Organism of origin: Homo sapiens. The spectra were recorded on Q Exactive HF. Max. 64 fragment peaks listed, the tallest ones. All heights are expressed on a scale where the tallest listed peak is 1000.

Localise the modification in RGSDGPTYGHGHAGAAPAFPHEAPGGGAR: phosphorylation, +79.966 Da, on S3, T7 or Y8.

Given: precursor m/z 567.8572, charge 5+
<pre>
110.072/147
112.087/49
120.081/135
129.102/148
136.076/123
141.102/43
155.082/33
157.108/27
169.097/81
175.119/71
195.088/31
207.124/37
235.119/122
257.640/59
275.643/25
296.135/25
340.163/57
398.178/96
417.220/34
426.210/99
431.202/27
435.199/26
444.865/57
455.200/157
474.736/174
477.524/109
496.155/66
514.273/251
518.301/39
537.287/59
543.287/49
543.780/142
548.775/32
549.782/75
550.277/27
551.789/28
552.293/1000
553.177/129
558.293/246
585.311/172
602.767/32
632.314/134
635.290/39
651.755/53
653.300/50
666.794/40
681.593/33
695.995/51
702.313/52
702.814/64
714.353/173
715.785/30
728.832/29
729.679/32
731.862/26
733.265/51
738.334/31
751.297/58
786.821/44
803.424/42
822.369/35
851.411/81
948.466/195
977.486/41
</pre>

The site of modification is S3; the peptide is RGS(ph)DGPTYGHGHAGAAPAFPHEAPGGGAR. Fits S3, not T7: b4 at 496.155 and b5 at 553.177. A fit to b4 at 496.155 and b5 at 553.177 is obtained with S3 and not with Y8.

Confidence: secure
Ions assigned: y1 +R = 175.119, y5 = 417.220, y6 +P = 514.273, y6++ = 257.640, y7 +A = 585.311, y8 +E = 714.353, y9 +H = 851.411, y9++ = 426.210, y10 +P = 948.466, y10++ = 474.736, y13++ +PAF = 632.314, y16++ +GAA = 731.862, b4 = 496.155, b5 +G = 553.177, b12++ = 651.755, b14++ +AG = 715.785, b14+++ = 477.524, b16++ +AA = 786.821, y1-H2O = 157.108, b4-H3PO4 = 398.178, b5-H3PO4 = 455.200, b7-H3PO4 = 653.300, b7-H2O = 733.265, b12-H3PO4++ = 602.767, b14-H3PO4++ = 666.794, b15-H3PO4++ = 702.313, int AP-CO = 141.102, int GP = 155.082, int AP = 169.097, int GH = 195.088, int PH-CO = 207.124, int PH = 235.119, int PGGGA = 340.163, int PHEA = 435.199, int PAFPH = 550.277, imm(H) = 110.072, imm(R-NH3) = 112.087, imm(F) = 120.081, imm(Y) = 136.076, b15-H3PO4++ isotope = 702.814